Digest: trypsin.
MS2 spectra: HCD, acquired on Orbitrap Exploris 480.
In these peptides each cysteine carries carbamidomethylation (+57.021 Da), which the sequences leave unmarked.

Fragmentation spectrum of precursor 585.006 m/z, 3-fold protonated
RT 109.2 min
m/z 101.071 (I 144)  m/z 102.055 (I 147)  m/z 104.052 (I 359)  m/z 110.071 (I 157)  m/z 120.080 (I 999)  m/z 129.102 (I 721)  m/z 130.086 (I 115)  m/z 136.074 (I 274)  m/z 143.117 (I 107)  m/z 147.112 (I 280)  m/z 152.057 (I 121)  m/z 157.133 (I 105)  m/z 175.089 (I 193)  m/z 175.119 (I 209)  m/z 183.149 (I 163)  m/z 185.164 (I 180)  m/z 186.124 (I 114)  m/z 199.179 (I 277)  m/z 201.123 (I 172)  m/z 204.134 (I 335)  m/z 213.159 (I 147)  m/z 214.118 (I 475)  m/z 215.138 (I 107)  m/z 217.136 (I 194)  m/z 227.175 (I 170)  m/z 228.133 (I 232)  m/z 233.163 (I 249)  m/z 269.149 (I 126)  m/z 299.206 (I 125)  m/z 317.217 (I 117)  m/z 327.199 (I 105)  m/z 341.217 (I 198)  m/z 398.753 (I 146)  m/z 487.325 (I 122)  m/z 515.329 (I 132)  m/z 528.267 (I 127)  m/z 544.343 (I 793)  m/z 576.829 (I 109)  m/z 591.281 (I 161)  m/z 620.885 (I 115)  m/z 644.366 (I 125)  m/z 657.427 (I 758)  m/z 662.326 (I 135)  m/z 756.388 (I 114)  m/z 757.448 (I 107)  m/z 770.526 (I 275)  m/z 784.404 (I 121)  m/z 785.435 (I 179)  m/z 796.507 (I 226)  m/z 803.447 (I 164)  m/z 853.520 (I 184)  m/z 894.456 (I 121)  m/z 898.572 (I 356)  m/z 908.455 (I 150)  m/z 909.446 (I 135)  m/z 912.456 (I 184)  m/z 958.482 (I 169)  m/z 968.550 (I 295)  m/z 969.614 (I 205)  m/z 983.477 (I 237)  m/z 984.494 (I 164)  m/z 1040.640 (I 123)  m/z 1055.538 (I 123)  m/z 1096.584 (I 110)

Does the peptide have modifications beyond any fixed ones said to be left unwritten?
No, none.

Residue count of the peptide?
The peptide is 22 residues long.

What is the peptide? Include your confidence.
{"GGVIGGGSGAAAGAIIGGLIGK": "secure, 99%"}

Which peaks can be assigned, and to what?
129.102 = y1-H2O | 130.086 = y1-NH3 | 147.112 = y1 | 186.124 = a3 | 204.134 = y2 | 214.118 = b3 | 228.133 = internal IGG | 299.206 = y3-H2O | 317.217 = y3 | 327.199 = b4 | 341.217 = internal IIGG | 487.325 = y5 | 544.343 = y6 | 657.427 = y7 | 770.526 = y8 | 784.404 = b11 | 894.456 = b13-H2O | 898.572 = y10 | 912.456 = b13 | 969.614 = y11 | 983.477 = b14 | 1040.640 = y12 | 1096.584 = b15

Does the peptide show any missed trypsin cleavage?
None were missed.